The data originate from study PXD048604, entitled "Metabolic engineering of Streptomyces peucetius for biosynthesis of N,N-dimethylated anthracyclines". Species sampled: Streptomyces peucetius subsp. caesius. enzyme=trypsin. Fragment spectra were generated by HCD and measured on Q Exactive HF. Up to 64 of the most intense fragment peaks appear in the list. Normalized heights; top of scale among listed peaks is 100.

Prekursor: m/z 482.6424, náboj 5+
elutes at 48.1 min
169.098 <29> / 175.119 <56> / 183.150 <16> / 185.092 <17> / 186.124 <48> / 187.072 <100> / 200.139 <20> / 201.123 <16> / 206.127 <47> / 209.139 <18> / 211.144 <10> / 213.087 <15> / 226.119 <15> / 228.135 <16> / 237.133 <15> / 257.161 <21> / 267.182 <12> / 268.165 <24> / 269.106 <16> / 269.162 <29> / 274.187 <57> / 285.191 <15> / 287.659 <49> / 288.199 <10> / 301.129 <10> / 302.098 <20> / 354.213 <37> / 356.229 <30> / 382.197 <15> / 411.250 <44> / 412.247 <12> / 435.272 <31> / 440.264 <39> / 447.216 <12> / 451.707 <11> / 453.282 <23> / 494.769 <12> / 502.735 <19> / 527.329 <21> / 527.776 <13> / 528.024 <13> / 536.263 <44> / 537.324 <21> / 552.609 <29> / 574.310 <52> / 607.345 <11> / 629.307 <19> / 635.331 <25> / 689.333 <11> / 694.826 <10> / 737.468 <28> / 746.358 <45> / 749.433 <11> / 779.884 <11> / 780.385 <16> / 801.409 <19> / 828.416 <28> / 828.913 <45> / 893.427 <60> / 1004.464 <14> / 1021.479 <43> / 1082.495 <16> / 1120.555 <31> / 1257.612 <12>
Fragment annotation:
187.07	b2
893.43	y7
274.19	y2
175.12	y1
574.31	y4
287.66	y4^2+
186.12	GK internal
206.13	y3^2+
828.91	y14^2+ isotope
746.36	y6
411.25	y3
536.26	PGLMH internal
1021.48	y8
354.21	PAGK internal
1120.56	y9
356.23	AGKV internal
169.10	PA internal
552.61	y14^3+
828.42	y14^2+
635.33	PGLMHV internal
268.17	PGL internal
453.28	PAGKV internal
257.16	y2-NH3
200.14	VQ-CO internal
302.10	b3
502.74	y8-NH3^2+
629.31	y10^2+
209.14	HV-CO internal
185.09	DP-CO internal
269.11	MH internal
780.39	y13^2+ isotope
228.14	VQ internal
213.09	DP internal
226.12	PAG internal
285.19	GKV internal
237.13	HV internal
1004.46	y8-NH3
447.22	y7^2+
1257.61	y10
779.88	y13^2+
689.33	y5
694.83	y11^2+
301.13	YH internal
Proposed sequence: DADPAGKVPGLMHVQFGDYHVR (almost certain, 99%)
Theoretical neutral mass: 2408.1695 Da
Cleavages seen: 15 of 21
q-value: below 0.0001
Protein: Inositol-3-phosphate synthase (OGH68_18540, A0ABY6I8E6)
Location: 27-48
Neutral mass: 2408.176 Da
Stretches of unproven order: D1-A2, P4-V8, G10-L11